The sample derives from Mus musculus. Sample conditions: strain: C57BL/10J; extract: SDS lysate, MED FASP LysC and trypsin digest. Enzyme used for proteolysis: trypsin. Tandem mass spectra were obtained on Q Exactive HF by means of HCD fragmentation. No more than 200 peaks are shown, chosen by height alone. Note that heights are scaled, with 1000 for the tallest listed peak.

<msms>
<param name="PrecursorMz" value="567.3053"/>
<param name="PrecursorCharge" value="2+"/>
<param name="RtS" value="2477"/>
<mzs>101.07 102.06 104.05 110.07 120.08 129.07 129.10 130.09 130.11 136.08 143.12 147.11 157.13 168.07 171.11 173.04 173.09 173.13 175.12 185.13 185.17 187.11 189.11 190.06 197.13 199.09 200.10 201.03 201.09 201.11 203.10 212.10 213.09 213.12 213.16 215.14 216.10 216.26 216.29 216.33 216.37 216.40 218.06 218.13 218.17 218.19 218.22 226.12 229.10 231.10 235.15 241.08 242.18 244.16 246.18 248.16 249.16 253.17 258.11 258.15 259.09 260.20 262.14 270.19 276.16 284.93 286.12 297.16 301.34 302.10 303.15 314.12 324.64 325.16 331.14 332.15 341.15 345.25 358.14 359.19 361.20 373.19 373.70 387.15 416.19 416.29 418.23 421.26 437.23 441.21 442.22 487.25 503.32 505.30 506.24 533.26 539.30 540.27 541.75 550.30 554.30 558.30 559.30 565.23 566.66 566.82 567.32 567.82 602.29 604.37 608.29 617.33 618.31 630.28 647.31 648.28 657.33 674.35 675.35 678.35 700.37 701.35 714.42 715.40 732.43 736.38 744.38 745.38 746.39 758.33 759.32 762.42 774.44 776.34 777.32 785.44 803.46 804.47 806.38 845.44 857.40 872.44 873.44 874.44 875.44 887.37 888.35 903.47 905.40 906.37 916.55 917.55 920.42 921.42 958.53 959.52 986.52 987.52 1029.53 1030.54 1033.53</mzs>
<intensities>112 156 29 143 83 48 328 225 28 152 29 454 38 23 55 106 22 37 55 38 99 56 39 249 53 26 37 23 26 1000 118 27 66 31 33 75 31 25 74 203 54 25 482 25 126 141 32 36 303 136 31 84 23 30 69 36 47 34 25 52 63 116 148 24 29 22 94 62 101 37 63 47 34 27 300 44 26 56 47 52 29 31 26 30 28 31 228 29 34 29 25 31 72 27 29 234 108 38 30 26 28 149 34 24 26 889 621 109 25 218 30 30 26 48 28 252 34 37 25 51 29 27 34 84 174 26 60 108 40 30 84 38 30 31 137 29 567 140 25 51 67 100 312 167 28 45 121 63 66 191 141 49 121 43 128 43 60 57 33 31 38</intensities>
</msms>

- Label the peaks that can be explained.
  y1 +K 147.11 | y2 +V 246.18 | y3 +V 345.25 | y4 +A 416.29 | y5 +S 503.32 | y6 +T 604.37 | y7 +Q 732.43 | y8 +A 803.46 | y9 +I 916.55 | b2 +NC 218.06 | b3 +I 331.14 | y1-18 129.10 | y1-17 130.09 | y7-18 714.42 | y7-17 715.40 | b2-17 201.03 | b3-17 314.12 | a2 190.06 | a3 303.15 | p-18^2 558.30 | int SAV 258.15 | int TSAV 359.19 | immonium Q 101.07 | y1-18+i 130.11 | b3+i 332.15 | y9+i 917.55

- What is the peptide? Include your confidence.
  NCIAQTSAVVK (99%)